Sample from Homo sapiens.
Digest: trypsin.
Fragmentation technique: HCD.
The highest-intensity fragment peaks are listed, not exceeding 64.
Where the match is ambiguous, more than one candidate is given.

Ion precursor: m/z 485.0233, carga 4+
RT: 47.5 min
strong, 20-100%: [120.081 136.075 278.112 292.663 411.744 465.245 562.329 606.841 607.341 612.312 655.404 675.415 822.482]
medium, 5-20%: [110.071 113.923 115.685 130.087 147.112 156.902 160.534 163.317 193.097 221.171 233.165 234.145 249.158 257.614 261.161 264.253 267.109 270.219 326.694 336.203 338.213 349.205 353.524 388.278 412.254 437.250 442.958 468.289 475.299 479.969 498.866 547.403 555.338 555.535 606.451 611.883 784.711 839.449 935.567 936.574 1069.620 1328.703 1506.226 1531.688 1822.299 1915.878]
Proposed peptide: VVHEFIGGYIFLSTRAK, 99%
Chemical formula: C92H141N23O23 | Precursor mass error: +3.6 ppm | Intensity explained: 72% | Protein match: Fermitin family homolog 2 (FERMT2, Q96AC1) | Protein positions: 645-661 | Species: Homo sapiens | Order not shown by the fragments: V1-H3, T14-A16
What each peak is:
mz,ion
147.112,y1
475.299,y4
562.329,y5
675.415,y6
338.213,y6++
822.482,y7
411.744,y7++
935.567,y8
468.289,y8++
606.841,y11++
336.203,b3
465.245,b4
612.312,b5
839.449,b8
130.087,y1-NH3
437.250,a4
233.165,internal-FI-CO
261.161,internal-FI
267.109,internal-HE
278.112,internal-GGY
110.071,Imm-H
120.081,Imm-F
136.075,Imm-Y
607.341,y11++ M+1
936.574,y8 M+1